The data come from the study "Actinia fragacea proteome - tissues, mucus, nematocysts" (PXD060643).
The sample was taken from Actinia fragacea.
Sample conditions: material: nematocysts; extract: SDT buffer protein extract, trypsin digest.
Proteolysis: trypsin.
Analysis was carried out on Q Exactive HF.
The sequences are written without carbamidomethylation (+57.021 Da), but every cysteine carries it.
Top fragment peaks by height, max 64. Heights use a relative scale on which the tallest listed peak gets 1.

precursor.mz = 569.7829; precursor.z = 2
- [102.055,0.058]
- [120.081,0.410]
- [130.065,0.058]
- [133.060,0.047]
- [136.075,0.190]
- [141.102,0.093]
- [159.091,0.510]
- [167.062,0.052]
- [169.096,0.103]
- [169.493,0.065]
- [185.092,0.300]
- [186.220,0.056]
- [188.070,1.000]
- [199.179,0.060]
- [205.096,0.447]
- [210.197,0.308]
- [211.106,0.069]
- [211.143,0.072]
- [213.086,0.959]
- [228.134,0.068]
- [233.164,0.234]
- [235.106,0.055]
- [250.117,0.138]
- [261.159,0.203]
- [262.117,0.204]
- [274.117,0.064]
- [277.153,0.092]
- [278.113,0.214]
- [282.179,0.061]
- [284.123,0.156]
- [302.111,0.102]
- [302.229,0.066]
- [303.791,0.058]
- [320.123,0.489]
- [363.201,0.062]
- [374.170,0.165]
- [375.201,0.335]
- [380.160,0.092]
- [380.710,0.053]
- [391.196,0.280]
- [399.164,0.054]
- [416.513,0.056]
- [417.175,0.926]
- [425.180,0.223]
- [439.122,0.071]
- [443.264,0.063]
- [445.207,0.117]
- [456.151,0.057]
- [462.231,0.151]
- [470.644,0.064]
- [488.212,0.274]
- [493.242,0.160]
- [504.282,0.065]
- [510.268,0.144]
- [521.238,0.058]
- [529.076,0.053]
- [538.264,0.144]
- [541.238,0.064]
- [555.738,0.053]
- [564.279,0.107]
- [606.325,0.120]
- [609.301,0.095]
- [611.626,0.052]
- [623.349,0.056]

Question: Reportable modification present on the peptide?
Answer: Nope.

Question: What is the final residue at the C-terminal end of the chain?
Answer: Tryptophan, symbol W.

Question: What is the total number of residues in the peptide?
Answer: 9 residues long.

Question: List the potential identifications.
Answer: LFNYLAPDW
Certainty: 99%

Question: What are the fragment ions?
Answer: y3+ at 417.175; imm(W) at 159.091; y2+ at 320.123; y1+ at 205.096; imm(F) at 120.081; b3+ at 375.201; int NYL at 391.196; y4+ at 488.212; a2+ at 233.164; int FNY at 425.180; b2+ at 261.159; imm(Y) at 136.075; int APD at 284.123; int NYLA at 462.231; b4+ at 538.264; a4+ at 510.268; y2-H2O+ at 302.111; int LAP at 282.179; b4-NH3+ at 521.238; y3-H2O+ at 399.164

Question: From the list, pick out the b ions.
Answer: b2, b3 and b4.

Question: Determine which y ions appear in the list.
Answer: y1, y2, y3 and y4.